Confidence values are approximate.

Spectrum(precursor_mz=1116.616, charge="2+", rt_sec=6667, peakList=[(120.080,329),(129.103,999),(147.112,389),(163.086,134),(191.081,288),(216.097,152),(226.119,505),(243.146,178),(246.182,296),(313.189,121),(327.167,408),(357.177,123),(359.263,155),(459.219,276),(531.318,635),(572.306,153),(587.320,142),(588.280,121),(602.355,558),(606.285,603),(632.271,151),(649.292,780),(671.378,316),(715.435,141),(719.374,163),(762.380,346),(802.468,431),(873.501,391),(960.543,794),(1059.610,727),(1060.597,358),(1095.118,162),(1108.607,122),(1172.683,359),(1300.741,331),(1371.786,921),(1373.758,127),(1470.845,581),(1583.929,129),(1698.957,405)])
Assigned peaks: {"147.112": "y1 +K", "246.182": "y2 +V", "359.263": "y3 +I", "531.318": "y5 +GD", "602.355": "y6 +A", "715.435": "y7 +I", "802.468": "y8 +S", "873.501": "y9 +A", "960.543": "y10 +S", "1059.610": "y11 +V", "1172.683": "y12 +I", "1300.741": "y13 +Q", "1371.786": "y14 +A", "1470.845": "y15 +V", "1583.929": "y16 +I", "1698.957": "y17 +D", "191.081": "b1 +[Carbamyl]-F", "649.292": "b5", "762.380": "b6 +I", "587.320": "b10++", "129.103": "y1-H2O", "632.271": "b5-NH3", "163.086": "a1", "216.097": "internal-TN", "243.146": "internal-NK", "313.189": "internal-AQI", "357.177": "internal-IAGD", "459.219": "internal-TNKD", "120.080": "imm F"}
Peptide: [Carbamyl]-FTNKDIVAQIVSASIAGDIVK
Probability: 75%
Lower-ranked matches: FTNK[Carbamyl]DIVAQIVSASIAGDIVK 15%

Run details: Sample source (organism): Arabidopsis thaliana. 10-day-old seedlings homogenised in Co-IP buffer; 5 mg protein incubated with GFP-Trap A beads, washed, on-bead trypsin digestion with DTT reduction and iodoacetamide alkylation; LC-MS/MS on Q Exactive; Proteome Discoverer 2.4 search. Experimental condition: material: seedlings; genotype: expressing LTi6b-GFP; treatment: control bait LTi6b-GFP; time: 10 days old; extract: GFP-Trap immunoprecipitation, on-bead trypsin digest. Digestion was done with trypsin. The mass spectrometer used was Q Exactive, with HCD as the fragmentation method.